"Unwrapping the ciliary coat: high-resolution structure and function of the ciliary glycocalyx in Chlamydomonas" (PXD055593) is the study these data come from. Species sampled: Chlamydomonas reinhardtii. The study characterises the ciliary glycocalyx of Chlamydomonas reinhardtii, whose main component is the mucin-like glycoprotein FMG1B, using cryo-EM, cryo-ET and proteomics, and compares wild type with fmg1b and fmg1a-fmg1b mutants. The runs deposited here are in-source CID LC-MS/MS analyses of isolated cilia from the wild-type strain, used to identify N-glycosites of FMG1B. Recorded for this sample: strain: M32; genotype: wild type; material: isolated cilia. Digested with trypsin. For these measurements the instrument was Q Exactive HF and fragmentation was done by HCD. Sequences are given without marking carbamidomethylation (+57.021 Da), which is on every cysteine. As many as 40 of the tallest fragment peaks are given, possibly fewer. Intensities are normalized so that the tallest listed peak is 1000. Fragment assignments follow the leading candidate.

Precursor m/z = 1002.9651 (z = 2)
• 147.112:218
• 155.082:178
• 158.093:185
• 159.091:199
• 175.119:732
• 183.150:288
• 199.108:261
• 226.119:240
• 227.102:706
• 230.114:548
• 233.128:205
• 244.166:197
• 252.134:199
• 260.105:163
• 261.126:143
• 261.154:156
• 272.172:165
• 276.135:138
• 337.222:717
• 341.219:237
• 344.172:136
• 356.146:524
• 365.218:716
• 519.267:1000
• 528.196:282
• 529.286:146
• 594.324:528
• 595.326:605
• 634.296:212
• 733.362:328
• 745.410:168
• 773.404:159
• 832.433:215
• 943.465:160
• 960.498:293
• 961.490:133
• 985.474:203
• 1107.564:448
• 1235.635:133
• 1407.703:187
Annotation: 175.119 (y(1)+), 519.267 (y(4)+), 634.296 (y(5)+), 733.362 (y(6)+), 832.433 (y(7)+), 960.498 (y(8)+), 1107.564 (y(9)+), 1407.703 (y(12)+), 158.093 (y(1)-NH3+), 344.172 (y(2)-NH3+), 943.465 (y(8)-NH3+), 356.146 (internal-PEE), 528.196 (internal-PEEGD), 159.091 (W immonium)
Interpretation: (pyro)-QMPEEGDKFQVVDASWR (prob. 0.99)
Modified residues: cyclisation to pyroglutamate on the N-terminus | Formula: C88H129N23O29S | Calculated mass: 2003.9047 Da | Explained intensity: 39% | Backbone bonds with an ion: 8 of 16 | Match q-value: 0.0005 | Taxon: Chlamydomonas reinhardtii